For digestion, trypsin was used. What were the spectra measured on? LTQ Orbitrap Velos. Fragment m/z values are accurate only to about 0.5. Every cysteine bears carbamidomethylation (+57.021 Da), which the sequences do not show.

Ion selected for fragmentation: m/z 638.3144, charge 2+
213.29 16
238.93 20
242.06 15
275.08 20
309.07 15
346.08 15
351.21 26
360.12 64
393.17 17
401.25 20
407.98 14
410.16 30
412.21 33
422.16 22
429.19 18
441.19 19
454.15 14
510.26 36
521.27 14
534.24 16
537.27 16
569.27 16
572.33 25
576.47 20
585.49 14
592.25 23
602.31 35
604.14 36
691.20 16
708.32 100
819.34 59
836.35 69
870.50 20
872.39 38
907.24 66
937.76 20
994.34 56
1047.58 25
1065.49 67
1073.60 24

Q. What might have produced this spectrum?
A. LPASAQSSQACR [secure, 99%]

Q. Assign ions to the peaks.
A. [(534.24, "y4"), (708.32, "y6"), (836.35, "y7"), (907.24, "y8"), (454.15, "y8^2"), (994.34, "y9"), (1065.49, "y10"), (870.50, "b9"), (691.20, "y6-17"), (819.34, "y7-17"), (351.21, "b4-18"), (422.16, "b5-18"), (412.21, "a5")]

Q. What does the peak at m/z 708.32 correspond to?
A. Identity of m/z 708.32: y6 - the last 6 residues (SSQACR), charge 1+.

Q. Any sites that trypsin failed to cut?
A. No missed cleavages.

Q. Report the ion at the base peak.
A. m/z 708.32 corresponds to y6, i.e. the last 6 residues (SSQACR), charge 1+.